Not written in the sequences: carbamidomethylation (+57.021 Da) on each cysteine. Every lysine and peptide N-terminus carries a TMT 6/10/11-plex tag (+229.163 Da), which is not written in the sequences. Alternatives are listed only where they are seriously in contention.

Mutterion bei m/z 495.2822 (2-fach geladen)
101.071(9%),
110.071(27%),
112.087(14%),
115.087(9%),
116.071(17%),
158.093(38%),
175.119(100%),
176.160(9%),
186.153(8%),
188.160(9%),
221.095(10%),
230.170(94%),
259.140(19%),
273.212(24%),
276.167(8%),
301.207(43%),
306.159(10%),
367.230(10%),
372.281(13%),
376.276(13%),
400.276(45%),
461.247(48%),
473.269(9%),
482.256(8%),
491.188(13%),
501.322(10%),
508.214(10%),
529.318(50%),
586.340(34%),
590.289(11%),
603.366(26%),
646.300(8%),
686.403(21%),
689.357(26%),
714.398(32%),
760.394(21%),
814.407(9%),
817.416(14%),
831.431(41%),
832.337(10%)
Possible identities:
1) AVEGQTR, 99%
Error: -0.6 ppm
Backbone bonds with an ion: 6 of 6
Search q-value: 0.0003
From protein: Na(+)/H(+) exchange regulatory cofactor NHE-RF2 (NHERF2, Q15599)
Species: Homo sapiens
Precursor neutral mass: 988.550 Da
Fragment assignments: 175.119 y1; 276.167 y2; 461.247 y4; 590.289 y5; 689.357 y6; 301.207 b1; 400.276 b2; 529.318 b3; 586.340 b4; 714.398 b5; 158.093 y1-17; 259.140 y2-17; 273.212 a1; 372.281 a2; 501.322 a3; 686.403 a5; 101.071 imm(Q); 112.087 imm(R-17); 230.170 tag ion

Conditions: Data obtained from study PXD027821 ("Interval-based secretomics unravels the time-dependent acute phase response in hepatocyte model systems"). Organism(s): Homo sapiens. Sample details: material: secretome (cell culture supernatant). Digested with trypsin. MS instrument: Q Exactive.